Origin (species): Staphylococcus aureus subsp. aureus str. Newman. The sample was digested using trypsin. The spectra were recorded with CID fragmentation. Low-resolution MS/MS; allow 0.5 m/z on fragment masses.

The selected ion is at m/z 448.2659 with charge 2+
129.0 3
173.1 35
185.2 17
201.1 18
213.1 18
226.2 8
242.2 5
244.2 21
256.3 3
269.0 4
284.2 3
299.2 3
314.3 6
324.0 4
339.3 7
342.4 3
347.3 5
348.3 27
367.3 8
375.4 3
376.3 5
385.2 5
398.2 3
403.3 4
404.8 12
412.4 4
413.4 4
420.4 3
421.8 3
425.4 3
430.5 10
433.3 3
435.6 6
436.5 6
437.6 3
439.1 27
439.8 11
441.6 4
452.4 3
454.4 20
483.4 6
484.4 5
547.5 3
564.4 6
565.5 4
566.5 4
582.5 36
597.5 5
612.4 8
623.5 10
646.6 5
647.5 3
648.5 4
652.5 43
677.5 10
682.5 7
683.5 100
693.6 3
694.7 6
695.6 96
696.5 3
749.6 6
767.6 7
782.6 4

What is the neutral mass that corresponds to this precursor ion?
The expression (m/z − 1.00728) × 2 evaluates to 894.517 Da.

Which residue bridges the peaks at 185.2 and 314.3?
The match is glutamate (E): gap 129.1, residue mass 129.0.

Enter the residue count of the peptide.
It contains 8 residues.

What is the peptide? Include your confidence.
1. IGQLVAER(+10) (secure, 98%)

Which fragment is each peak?
185.2 y1, 314.3 y2, 385.2 y3, 412.4 b4, 439.1 parent-H2O(2+), 564.4 b6-H2O, 582.5 b6, 597.5 y5, 782.6 y7

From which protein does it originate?
Formate dehydrogenase (NWMN_0121, A0A0H3KDH5), residues 167 to 174.

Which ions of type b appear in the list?
b4 and b6.

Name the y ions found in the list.
y1, y2, y3, y5 and y7.

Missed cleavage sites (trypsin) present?
None present.